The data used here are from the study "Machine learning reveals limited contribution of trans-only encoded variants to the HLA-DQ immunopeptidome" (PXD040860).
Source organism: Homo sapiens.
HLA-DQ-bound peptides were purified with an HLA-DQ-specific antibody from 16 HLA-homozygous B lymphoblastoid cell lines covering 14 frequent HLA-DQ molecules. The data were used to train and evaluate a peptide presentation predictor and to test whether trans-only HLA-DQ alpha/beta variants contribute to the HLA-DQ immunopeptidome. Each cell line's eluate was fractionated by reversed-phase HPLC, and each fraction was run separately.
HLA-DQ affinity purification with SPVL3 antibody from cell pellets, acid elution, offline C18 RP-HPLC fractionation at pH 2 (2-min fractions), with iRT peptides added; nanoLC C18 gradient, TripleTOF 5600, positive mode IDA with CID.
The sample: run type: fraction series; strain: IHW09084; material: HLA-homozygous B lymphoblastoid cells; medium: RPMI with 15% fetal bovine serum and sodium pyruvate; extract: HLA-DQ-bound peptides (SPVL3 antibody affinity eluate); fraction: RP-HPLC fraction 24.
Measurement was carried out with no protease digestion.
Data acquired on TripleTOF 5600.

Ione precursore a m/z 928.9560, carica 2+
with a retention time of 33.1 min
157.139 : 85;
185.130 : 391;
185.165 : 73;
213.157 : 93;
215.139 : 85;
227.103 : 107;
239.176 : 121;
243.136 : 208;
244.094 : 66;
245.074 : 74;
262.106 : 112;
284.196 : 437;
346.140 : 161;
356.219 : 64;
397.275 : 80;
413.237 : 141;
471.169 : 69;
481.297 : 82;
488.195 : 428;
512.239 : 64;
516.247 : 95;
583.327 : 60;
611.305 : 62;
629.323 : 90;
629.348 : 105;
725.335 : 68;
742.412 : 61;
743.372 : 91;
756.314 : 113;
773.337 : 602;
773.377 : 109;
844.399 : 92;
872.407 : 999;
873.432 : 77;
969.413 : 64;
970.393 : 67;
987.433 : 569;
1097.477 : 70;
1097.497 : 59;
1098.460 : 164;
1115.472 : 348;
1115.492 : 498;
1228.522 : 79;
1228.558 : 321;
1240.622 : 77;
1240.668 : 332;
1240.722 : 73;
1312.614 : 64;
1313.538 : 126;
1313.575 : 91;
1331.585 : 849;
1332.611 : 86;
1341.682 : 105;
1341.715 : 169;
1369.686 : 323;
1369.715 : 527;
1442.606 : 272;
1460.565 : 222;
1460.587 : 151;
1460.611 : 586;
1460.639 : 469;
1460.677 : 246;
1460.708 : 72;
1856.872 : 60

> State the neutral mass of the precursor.
A neutral mass of 1855.897 Da follows from (m/z − 1.00728) × 2.

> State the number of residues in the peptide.
Peptide length = 16 residues.

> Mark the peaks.
185.130 [b2]; 185.165 [internal-VL-CO]; 213.157 [internal-VL]; 227.103 [internal-EP]; 244.094 [y2-H2O]; 245.074 [y2-NH3]; 262.106 [y2]; 284.196 [b3]; 346.140 [internal-LEC]; 397.275 [b4]; 413.237 [internal-AVLE]; 471.169 [y4-NH3]; 488.195 [y4]; 629.323 [b6]; 742.412 [b7]; 756.314 [y6-NH3]; 773.337 [y6]; 872.407 [y7]; 969.413 [y8-H2O]; 970.393 [y8-NH3]; 987.433 [y8]; 1097.477 [y9-H2O]; 1098.460 [y9-NH3]; 1115.492 [y9]; 1228.558 [y10]; 1240.668 [b11]; 1313.575 [y11-H2O]; 1331.585 [y11]; 1341.715 [a12]; 1369.715 [b12]; 1442.606 [y12-H2O]; 1460.639 [y12]

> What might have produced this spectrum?
LAVLECLQDVREPENE (prob. 99%)

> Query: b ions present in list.
b2, b3, b4, b6, b7, b11 and b12.

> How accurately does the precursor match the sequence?
theoretical_mz=928.9566; error=-0.6 ppm.